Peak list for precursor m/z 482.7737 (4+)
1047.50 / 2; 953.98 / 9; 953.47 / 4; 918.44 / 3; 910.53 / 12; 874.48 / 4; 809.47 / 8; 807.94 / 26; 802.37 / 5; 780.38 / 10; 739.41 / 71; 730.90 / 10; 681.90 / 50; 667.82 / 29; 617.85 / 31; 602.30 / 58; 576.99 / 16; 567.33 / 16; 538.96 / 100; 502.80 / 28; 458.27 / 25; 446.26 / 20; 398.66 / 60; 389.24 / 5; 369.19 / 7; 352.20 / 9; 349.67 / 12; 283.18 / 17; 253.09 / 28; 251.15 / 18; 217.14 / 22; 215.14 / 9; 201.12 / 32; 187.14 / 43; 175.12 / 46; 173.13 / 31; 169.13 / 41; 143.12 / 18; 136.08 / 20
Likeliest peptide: VTIHDKTEINLVSFRR
Match confidence: 99%
Close rivals: -
Mods: none
Formula: C85H142N26O25
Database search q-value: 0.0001
Observed mass: 1927.066 Da
Stretches of unproven order: V1-T2, L11-R15
Peak labels: 173.13 [a2], 175.12 [y1], 187.14 [int TI-CO], 201.12 [b2], 215.14 [int TI], 251.15 [int IH], 253.09 [int HD], 352.20 [int TIH], 389.24 [y6²⁺], 446.26 [y7²⁺], 502.80 [y8²⁺], 538.96 [y13³⁺], 567.33 [y9²⁺], 617.85 [y10²⁺], 681.90 [y11²⁺], 730.90 [y12-NH3²⁺], 739.41 [y12²⁺], 807.94 [y13²⁺], 874.48 [y7-NH3]

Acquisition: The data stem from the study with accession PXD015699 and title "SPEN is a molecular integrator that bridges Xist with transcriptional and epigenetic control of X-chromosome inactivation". The biological material was derived from Mus musculus. The sample: material: nuclear extract; extract: GFP-trap immunoprecipitate. Digestion enzyme: trypsin. Peptides were fragmented with HCD and the spectra were recorded on Q Exactive HF-X.